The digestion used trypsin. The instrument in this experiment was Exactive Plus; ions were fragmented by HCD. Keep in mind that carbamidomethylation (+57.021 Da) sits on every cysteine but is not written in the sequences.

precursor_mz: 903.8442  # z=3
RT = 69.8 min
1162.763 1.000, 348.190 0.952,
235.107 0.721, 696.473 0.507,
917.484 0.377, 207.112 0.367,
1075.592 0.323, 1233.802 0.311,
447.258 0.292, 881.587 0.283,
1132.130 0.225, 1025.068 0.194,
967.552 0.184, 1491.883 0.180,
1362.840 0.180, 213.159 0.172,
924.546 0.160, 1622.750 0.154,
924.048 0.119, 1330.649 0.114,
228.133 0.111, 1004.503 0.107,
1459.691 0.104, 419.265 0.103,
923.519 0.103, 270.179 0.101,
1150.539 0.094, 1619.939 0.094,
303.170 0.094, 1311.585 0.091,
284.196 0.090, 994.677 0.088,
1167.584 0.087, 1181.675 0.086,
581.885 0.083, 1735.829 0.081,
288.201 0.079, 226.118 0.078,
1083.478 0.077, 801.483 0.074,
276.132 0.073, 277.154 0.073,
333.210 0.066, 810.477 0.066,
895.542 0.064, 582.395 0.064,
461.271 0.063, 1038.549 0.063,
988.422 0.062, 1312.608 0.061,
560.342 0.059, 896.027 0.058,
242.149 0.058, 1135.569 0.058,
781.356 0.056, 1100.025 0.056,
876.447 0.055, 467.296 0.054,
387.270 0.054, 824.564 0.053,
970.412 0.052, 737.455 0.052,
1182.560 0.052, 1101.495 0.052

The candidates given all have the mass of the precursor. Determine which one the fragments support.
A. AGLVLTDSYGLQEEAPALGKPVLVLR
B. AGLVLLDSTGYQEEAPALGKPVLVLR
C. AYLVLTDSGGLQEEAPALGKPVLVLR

Option C.

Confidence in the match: 0.99
Peaks accounted for:
- y2, 288.20
- y3, 387.27
- y6, 696.47
- y7, 824.56
- y8, 881.59
- y9, 994.68
- y11, 1162.76
- y11++, 581.89
- y12, 1233.80
- y13, 1362.84
- y14, 1491.88
- y15, 1619.94
- y15++, 810.48
- y18++, 924.05
- y19++, 967.55
- y20++, 1025.07
- y21++, 1075.59
- y22++, 1132.13
- y23++, 1181.68
- b2, 235.11
- b3, 348.19
- b4, 447.26
- b5, 560.34
- y5-NH3, 582.40
- b13-NH3, 1330.65
- b14-NH3, 1459.69
- a2, 207.11
- a4, 419.27
- int. LV, 213.16
- int. GGL, 228.13
- int. LQ, 242.15
- int. YL, 277.15
- int. PALGK, 467.30
- y18++ isotope, 924.55
Looks chimeric with: LAVQTGMFQLYEYENGEYKLSVK, charge 3, m/z 904.12; its peaks: b3 284.20, y3 333.21, y6 737.46, y8 923.52